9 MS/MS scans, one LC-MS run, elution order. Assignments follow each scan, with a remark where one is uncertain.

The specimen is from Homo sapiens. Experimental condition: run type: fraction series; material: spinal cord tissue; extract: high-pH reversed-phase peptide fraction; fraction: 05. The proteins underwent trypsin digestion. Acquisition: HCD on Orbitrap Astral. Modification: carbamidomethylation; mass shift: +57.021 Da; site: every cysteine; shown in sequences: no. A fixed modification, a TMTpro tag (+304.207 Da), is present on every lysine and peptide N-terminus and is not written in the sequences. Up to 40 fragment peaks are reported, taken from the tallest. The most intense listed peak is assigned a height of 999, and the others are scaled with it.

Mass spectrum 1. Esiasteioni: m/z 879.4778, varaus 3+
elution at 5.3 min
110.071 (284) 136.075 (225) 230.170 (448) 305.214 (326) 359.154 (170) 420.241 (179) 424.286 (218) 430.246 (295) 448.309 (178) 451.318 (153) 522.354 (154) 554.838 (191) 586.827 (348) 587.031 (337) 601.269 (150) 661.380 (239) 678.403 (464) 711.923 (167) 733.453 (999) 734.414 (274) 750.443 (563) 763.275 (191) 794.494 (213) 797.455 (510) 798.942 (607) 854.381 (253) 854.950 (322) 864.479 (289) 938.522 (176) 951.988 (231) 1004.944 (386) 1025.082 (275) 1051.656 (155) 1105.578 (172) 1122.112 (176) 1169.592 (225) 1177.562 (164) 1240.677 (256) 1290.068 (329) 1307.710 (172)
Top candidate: KWQGETQEFCPNAK isolated at M+1
Reliability: fair
Precursor neutral mass: 2635.412 Da (M+1 peak)
Peaks accounted for: 305.214 whole tag, 359.154 internal-ETQ, 451.318 y_1, 522.354 y_2, 554.838 b_4 2+, 661.380 b_6-NH3 2+, 733.453 y_4, 951.988 b_10 2+, 1051.656 b_3, 1169.592 y_7

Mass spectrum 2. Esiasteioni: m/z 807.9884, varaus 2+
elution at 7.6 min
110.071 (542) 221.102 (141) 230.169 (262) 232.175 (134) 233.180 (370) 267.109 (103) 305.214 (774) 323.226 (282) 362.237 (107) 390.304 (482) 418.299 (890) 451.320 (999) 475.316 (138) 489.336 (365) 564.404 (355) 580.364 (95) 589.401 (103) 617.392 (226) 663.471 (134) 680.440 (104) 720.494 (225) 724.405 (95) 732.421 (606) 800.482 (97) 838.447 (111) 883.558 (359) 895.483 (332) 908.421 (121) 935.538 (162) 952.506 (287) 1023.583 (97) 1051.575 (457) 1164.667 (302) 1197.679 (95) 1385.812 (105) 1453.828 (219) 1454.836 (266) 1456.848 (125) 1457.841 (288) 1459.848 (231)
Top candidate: IAQDYGVLK
Reliability: firm
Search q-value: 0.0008; Precursor neutral mass: 1613.962 Da
Peaks accounted for: 305.214 whole tag, 390.304 a_1, 418.299 b_1, 451.320 y_1, 489.336 b_2, 564.404 y_2, 589.401 a_3, 617.392 b_3, 663.471 y_3, 720.494 y_4, 732.421 b_4, 883.558 y_5, 895.483 b_5, 952.506 b_6, 1023.583 a_7, 1051.575 b_7, 1164.667 b_8, 1197.679 y_8

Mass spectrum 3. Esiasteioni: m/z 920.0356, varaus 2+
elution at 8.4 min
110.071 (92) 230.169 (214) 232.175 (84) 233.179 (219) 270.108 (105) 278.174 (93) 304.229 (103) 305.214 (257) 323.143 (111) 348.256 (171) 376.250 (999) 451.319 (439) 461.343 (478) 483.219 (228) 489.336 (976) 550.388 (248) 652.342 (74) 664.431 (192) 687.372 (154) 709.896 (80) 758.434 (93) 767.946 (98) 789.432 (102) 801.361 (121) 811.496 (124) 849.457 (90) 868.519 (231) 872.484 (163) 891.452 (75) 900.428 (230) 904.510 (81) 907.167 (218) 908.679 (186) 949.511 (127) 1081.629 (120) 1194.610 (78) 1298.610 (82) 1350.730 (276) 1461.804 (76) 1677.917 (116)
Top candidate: ALPGDNVGFNVK
Reliability: firm
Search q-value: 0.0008; Precursor neutral mass: 1838.057 Da
Peaks accounted for: 270.108 internal-PGD, 305.214 whole tag, 348.256 a_1, 376.250 b_1, 451.319 y_1, 461.343 a_2, 483.219 internal-PGDNV, 489.336 b_2, 550.388 y_2, 664.431 y_3, 758.434 b_5, 811.496 y_4, 868.519 y_5, 872.484 b_6, 1081.629 y_7, 1350.730 y_10

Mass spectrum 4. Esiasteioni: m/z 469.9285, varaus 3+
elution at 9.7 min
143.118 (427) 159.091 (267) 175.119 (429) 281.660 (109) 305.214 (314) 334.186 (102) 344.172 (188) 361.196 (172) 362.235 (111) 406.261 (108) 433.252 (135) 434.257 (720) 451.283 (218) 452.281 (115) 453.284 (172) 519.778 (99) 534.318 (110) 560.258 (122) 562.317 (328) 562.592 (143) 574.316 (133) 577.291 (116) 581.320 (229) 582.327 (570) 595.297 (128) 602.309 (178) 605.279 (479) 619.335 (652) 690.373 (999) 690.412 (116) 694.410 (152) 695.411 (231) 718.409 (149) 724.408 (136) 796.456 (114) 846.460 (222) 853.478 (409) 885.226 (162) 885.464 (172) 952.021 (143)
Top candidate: EQGVLS[Dehydrated]FWR
Reliability: fair
Precursor neutral mass: 1406.764 Da
Peaks accounted for: 159.091 imm(W), 175.119 y_1, 305.214 whole tag, 344.172 y_2-NH3, 361.196 y_2, 406.261 a_1, 434.257 b_1, 534.318 a_2, 560.258 y_4-NH3, 562.317 b_2, 577.291 y_4, 602.309 b_3-NH3, 619.335 b_3, 690.373 y_5, 690.412 a_4, 718.409 b_4, 846.460 y_7

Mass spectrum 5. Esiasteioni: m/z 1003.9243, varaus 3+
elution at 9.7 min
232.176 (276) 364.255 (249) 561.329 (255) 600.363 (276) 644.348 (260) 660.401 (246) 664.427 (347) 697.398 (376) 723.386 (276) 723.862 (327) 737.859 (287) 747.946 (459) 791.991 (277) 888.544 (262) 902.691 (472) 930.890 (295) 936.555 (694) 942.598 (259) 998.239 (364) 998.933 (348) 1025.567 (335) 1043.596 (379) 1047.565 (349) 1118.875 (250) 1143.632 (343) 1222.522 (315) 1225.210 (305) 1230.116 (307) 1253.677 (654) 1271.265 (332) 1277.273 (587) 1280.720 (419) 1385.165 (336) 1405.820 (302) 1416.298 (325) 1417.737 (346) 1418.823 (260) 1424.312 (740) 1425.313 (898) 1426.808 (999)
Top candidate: no confident match
Precursor neutral mass: 3008.751 Da

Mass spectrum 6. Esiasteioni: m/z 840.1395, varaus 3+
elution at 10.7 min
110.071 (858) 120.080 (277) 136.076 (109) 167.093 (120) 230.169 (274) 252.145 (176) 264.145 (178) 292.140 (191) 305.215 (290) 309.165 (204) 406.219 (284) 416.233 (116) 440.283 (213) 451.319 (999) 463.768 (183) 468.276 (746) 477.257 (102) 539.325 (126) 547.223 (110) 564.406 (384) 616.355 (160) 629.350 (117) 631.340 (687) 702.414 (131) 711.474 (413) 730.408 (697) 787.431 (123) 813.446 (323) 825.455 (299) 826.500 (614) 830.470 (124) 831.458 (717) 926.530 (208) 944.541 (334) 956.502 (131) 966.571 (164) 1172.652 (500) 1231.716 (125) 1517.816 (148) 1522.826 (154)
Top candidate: YYVTIIDAPGHRDFIK isolated at M+2
Reliability: good
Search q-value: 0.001; Precursor neutral mass: 2517.397 Da (M+2 peak)
Peaks accounted for: 110.071 imm(H), 120.080 imm(F), 136.076 imm(Y), 292.140 internal-PGH, 305.215 whole tag, 440.283 a_1, 451.319 y_1, 468.276 b_1, 564.406 y_2, 631.340 b_2, 702.414 a_3, 711.474 y_3, 730.408 b_3, 813.446 b_4-H2O, 826.500 y_4, 831.458 b_4, 926.530 b_5-H2O, 944.541 b_5, 1172.652 b_7

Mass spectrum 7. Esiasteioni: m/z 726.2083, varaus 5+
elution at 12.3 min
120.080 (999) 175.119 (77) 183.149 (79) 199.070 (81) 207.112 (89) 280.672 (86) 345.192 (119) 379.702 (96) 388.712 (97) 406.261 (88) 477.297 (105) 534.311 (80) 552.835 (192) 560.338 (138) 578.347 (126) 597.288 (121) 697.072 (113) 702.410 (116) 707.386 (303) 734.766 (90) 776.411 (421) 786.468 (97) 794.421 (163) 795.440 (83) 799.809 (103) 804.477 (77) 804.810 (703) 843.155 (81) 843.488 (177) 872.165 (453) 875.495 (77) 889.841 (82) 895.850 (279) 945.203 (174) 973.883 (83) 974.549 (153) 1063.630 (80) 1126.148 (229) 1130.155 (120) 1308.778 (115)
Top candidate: TATESFASDPILYRPVAVALDTKGPEIR isolated at M+1
Reliability: firm
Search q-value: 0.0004; Precursor neutral mass: 3626.005 Da (M+1 peak)
Peaks accounted for: 120.080 imm(F), 175.119 y_1, 406.261 b_1, 477.297 b_2, 552.835 y_7 2+, 560.338 b_3-H2O, 578.347 b_3, 697.072 y_16 3+, 702.410 y_10 2+, 707.386 b_4, 734.766 y_17 3+, 776.411 b_5-H2O, 794.421 b_5, 804.810 y_19 3+, 843.155 y_20 3+, 843.488 y_20 3+ 13C, 872.165 y_21 3+, 895.850 y_22 3+, 973.883 y_24 3+

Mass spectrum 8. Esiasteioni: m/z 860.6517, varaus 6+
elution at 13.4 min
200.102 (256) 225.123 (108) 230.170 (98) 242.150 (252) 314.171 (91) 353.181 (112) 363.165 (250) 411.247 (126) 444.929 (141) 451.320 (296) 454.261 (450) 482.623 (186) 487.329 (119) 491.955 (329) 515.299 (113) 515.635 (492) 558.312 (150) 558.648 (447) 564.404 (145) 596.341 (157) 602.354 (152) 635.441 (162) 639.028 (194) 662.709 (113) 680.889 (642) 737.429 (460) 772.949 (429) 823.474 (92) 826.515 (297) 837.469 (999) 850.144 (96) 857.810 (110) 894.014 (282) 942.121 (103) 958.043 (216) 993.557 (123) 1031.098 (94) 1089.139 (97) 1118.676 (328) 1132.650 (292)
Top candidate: KVHEEEIAELQAQIQYAQISVEM[Oxidation]DVTKPDLSAALK isolated at M+1
Reliability: good
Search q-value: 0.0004; Precursor neutral mass: 5157.867 Da (M+1 peak)
Peaks accounted for: 200.102 internal-QA, 242.150 internal-LQ, 314.171 internal-EIA, 363.165 internal-QYA, 411.247 b_5 3+, 451.320 y_1, 454.261 b_6 3+, 487.329 b_3 2+, 491.955 b_7 3+, 515.635 b_8 3+, 558.648 b_9 3+, 564.404 y_2, 596.341 b_10 3+, 635.441 y_3, 639.028 b_11 3+, 662.709 b_12 3+, 680.889 b_6 2+, 737.429 b_7 2+, 772.949 b_8 2+, 826.515 y_10 2+, 837.469 b_9 2+, 894.014 b_10 2+, 958.043 b_11 2+, 993.557 b_12 2+, 1118.676 y_8

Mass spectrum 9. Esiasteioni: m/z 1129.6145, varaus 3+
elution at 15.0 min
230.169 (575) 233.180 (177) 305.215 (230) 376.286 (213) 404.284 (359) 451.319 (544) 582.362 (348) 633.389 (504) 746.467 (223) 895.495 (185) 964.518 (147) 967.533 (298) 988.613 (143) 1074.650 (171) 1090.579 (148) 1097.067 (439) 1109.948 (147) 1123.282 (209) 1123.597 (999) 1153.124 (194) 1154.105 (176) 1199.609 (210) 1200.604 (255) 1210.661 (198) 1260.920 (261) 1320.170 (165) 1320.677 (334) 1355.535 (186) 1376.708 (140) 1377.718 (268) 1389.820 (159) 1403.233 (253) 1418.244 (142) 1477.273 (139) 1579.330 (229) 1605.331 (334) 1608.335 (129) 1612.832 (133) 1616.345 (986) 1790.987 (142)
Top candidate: VTQILQSPAFREDLECLIQEQMK isolated at M+2
Reliability: firm
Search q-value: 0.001; Precursor neutral mass: 3385.822 Da (M+2 peak)
Peaks accounted for: 305.215 whole tag, 376.286 a_1, 404.284 b_1, 451.319 y_1, 582.362 y_2, 633.389 b_3, 746.467 b_4, 895.495 b_13 2+, 967.533 y_5, 1074.650 b_7, 1123.282 precursor-NH3 3+, 1153.124 b_17 2+, 1199.609 y_17 2+, 1320.170 y_19 2+, 1320.677 y_19 2+ 13C, 1376.708 y_20 2+, 1389.820 b_10